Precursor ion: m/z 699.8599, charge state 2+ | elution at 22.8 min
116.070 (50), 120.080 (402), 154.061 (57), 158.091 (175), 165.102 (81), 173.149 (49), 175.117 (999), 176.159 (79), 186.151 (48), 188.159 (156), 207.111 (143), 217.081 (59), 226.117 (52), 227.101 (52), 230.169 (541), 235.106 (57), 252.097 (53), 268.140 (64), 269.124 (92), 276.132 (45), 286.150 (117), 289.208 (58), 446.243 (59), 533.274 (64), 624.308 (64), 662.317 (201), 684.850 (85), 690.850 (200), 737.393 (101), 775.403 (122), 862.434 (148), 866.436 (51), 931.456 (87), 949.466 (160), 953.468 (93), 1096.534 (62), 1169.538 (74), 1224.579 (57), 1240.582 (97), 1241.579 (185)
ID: [TMT6plex]-SESELSSFQR
Confidence: 0.99
Monoisotopic mass: 1397.6990 Da; Precursor error: +4.5 ppm; Measured neutral mass: 1397.705 Da; Stretches of unproven order: S1-E2
Annotated peaks:
175.12  y1+
624.31  y5+
737.39  y6+
866.44  y7+
953.47  y8+
446.24  b2+
533.27  b3+
662.32  b4+
775.40  b5+
862.43  b6+
949.47  b7+
1096.53  b8+
158.09  y1-NH3+
286.15  y2-NH3+
931.46  b7-H2O+
289.21  a1+
690.85  precursor-H2O++
207.11  int SF-CO
217.08  int ES
235.11  int SF
276.13  int FQ
120.08  Imm-F
230.17  cleaved tag

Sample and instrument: The study profiles the proteins of extracellular vesicles isolated from the culture medium of the microalga Haematococcus pluvialis at three growth stages (green vegetative motile, green nonmotile, red nonmotile cyst), grown under high light and sodium acetate stress. Two biological replicates per stage were TMT-labelled, pooled, and fractionated by HPLC before LC-MS/MS. Recorded for this sample: organism: Haematococcus pluvialis; material: extracellular vesicles from culture medium; treatment: high light (350 µmol/m2/s) and sodium acetate (45 mM) stress; extract: exosome protein extraction kit, tryptic peptides; method: TMT labelling, HPLC fractionation, LC-MS/MS. The proteins underwent trypsin digestion.